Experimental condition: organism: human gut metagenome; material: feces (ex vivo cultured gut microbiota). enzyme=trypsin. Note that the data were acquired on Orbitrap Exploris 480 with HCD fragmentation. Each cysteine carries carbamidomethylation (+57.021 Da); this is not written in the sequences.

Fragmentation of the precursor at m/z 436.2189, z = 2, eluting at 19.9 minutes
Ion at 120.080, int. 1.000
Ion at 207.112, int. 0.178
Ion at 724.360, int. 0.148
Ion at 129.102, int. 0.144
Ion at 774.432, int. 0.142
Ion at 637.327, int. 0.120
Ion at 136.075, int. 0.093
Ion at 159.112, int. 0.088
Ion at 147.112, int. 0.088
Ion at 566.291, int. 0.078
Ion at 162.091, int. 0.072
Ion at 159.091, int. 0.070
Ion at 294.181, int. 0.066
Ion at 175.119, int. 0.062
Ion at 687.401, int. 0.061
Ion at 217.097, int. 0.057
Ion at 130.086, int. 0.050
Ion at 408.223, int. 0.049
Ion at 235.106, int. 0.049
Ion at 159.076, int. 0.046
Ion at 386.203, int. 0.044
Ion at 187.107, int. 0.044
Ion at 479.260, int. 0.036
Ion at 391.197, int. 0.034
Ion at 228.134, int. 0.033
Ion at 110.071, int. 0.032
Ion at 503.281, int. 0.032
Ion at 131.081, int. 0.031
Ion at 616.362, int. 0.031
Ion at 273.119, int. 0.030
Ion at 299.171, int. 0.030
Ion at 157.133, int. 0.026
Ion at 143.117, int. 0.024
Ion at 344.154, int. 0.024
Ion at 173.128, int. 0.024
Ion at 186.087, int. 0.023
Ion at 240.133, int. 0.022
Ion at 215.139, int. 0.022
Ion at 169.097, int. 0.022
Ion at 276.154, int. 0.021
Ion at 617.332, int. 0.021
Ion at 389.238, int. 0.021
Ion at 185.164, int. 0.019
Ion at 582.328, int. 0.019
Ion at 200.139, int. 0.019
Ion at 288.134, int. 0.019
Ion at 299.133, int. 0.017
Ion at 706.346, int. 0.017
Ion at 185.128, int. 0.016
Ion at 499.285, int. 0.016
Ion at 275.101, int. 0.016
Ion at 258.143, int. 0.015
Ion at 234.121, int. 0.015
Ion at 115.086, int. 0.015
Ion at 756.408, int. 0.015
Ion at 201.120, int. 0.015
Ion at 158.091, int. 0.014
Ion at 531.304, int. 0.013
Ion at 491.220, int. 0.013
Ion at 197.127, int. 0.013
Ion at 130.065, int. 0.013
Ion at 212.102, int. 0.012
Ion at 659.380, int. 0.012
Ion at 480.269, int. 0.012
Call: FSASANFK
Probability: 99%
Error: -0.4 ppm; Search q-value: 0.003; Observed mass: 870.423 Da; Order taken from the database: none
Peak annotations:
Ion at 120.080, int. 1.000 F immonium
Ion at 207.112, int. 0.178 a(2)+
Ion at 724.360, int. 0.148 y(7)+
Ion at 129.102, int. 0.144 y(1)-H2O+
Ion at 774.432, int. 0.142 ?
Ion at 637.327, int. 0.120 y(6)+
Ion at 136.075, int. 0.093 ?
Ion at 159.112, int. 0.088 ?
Ion at 147.112, int. 0.088 y(1)+
Ion at 566.291, int. 0.078 y(5)+
Ion at 162.091, int. 0.072 ?
Ion at 159.091, int. 0.070 ?
Ion at 294.181, int. 0.066 y(2)+
Ion at 175.119, int. 0.062 ?
Ion at 687.401, int. 0.061 ?
Ion at 217.097, int. 0.057 b(2)-H2O+
Ion at 130.086, int. 0.050 y(1)-NH3+
Ion at 408.223, int. 0.049 y(3)+
Ion at 235.106, int. 0.049 b(2)+
Ion at 159.076, int. 0.046 internal-SA
Ion at 386.203, int. 0.044 ?
Ion at 187.107, int. 0.044 ?
Ion at 479.260, int. 0.036 y(4)+
Ion at 391.197, int. 0.034 y(3)-NH3+
Ion at 228.134, int. 0.033 ?
Ion at 110.071, int. 0.032 ?
Ion at 503.281, int. 0.032 ?
Ion at 131.081, int. 0.031 internal-SA-CO
Ion at 616.362, int. 0.031 ?
Ion at 273.119, int. 0.030 internal-SAN
Ion at 299.171, int. 0.030 ?
Ion at 157.133, int. 0.026 ?
Ion at 143.117, int. 0.024 ?
Ion at 344.154, int. 0.024 internal-ASAN
Ion at 173.128, int. 0.024 ?
Ion at 186.087, int. 0.023 internal-AN
Ion at 240.133, int. 0.022 y(4)++
Ion at 215.139, int. 0.022 ?
Ion at 169.097, int. 0.022 ?
Ion at 276.154, int. 0.021 ?
Ion at 617.332, int. 0.021 ?
Ion at 389.238, int. 0.021 ?
Ion at 185.164, int. 0.019 ?
Ion at 582.328, int. 0.019 ?
Ion at 200.139, int. 0.019 ?
Ion at 288.134, int. 0.019 b(3)-H2O+
Ion at 299.133, int. 0.017 ?
Ion at 706.346, int. 0.017 y(7)-H2O+
Ion at 185.128, int. 0.016 ?
Ion at 499.285, int. 0.016 ?
Ion at 275.101, int. 0.016 ?
Ion at 258.143, int. 0.015 ?
Ion at 234.121, int. 0.015 ?
Ion at 115.086, int. 0.015 ?
Ion at 756.408, int. 0.015 ?
Ion at 201.120, int. 0.015 ?
Ion at 158.091, int. 0.014 internal-AN-CO
Ion at 531.304, int. 0.013 ?
Ion at 491.220, int. 0.013 ?
Ion at 197.127, int. 0.013 ?
Ion at 130.065, int. 0.013 ?
Ion at 212.102, int. 0.012 ?
Ion at 659.380, int. 0.012 ?
Ion at 480.269, int. 0.012 ?